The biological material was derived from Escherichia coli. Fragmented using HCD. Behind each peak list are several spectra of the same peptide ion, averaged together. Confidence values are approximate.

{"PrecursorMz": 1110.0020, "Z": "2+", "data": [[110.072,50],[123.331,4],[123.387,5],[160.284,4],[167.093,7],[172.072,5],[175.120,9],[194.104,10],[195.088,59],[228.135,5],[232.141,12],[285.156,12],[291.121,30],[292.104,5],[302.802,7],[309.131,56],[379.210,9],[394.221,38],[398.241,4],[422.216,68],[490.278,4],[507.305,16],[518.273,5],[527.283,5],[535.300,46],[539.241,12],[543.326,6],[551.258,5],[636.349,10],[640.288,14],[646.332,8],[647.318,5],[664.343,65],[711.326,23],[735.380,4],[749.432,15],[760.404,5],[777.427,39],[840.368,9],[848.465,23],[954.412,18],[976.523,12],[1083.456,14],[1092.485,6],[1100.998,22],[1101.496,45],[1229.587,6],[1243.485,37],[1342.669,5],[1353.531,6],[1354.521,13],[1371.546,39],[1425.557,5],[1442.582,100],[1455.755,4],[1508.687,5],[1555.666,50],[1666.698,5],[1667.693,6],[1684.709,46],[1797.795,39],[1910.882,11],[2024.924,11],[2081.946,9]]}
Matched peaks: 175.120 is y1; 232.141 is y2; 379.210 is y3; 539.241 is y4; 640.288 is y5; 711.326 is y6; 840.368 is y7; 954.412 is y8; 1083.456 is y9; 1243.485 is y10; 1371.546 is y11; 1442.582 is y12; 1555.666 is y13; 1684.709 is y14; 1797.795 is y15; 1910.882 is y16; 2024.924 is y17; 2081.946 is y18; 195.088 is b2; 309.131 is b3; 422.216 is b4; 535.300 is b5; 664.343 is b6; 777.427 is b7; 848.465 is b8; 976.523 is b9; 1508.687 is b13; 1353.531 is y11-H2O; 1354.521 is y11-NH3; 1425.557 is y12-NH3; 1666.698 is y14-H2O; 1667.693 is y14-NH3; 291.121 is b3-H2O; 292.104 is b3-NH3; 518.273 is b5-NH3; 646.332 is b6-H2O; 647.318 is b6-NH3; 760.404 is b7-NH3; 167.093 is a2; 394.221 is a4; 507.305 is a5; 636.349 is a6; 749.432 is a7; 1100.998 is parent-H2O++; 1101.496 is parent-NH3++; 172.072 is GN internal; 228.135 is NI internal; 285.156 is GNI internal; 398.241 is GNIL internal; 110.072 is imm H
Candidate sequences:
  HGNILEIAQC(+57.02)ENEATC(+57.02)FGR	99%
Monoisotopic mass: 2217.9895 Da
Explained intensity: 94%
Order taken from the database: none